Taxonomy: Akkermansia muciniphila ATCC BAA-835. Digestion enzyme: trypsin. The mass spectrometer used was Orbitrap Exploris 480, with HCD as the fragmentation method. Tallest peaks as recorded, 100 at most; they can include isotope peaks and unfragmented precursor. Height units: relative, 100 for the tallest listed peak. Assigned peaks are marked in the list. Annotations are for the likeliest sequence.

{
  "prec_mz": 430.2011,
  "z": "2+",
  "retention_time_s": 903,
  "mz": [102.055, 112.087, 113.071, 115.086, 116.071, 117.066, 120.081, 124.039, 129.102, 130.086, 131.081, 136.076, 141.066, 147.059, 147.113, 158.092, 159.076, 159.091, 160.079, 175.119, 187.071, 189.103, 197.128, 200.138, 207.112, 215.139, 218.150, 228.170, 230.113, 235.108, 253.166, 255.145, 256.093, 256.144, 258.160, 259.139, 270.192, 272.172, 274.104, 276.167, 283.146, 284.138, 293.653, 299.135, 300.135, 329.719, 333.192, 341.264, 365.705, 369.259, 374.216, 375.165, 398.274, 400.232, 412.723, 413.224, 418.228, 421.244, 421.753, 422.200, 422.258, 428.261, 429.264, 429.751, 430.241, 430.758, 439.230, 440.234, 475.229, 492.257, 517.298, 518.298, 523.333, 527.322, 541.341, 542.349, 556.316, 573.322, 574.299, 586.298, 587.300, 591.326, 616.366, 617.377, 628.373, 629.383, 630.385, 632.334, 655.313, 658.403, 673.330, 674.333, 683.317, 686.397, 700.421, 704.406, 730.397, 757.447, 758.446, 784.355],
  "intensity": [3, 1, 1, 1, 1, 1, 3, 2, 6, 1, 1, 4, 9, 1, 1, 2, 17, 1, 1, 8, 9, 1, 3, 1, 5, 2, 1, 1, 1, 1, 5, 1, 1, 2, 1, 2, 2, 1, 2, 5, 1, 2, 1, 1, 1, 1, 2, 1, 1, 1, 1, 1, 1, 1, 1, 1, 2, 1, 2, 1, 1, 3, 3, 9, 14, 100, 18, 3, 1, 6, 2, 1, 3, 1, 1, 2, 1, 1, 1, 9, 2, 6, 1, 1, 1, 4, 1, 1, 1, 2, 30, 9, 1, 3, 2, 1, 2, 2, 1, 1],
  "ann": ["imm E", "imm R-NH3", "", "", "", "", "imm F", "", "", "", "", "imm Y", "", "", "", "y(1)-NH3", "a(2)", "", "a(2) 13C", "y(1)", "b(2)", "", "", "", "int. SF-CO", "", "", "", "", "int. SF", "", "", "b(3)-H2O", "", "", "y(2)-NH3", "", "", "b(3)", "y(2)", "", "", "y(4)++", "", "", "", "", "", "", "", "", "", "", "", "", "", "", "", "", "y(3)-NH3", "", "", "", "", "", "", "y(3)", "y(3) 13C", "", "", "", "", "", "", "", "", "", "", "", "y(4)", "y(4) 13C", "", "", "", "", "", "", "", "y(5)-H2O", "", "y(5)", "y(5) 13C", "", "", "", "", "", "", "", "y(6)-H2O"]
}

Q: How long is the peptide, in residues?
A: It has 7 residues.

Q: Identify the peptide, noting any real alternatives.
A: GESFYTR
Probability: 99%
Further peaks fit a co-eluting peptide: IRVPGYR, charge 2, m/z 430.76; its peaks: b(2) 270.192, b(3) 369.259, y(4) 492.257, b(5) 523.333, y(5) 591.326, b(6) 686.397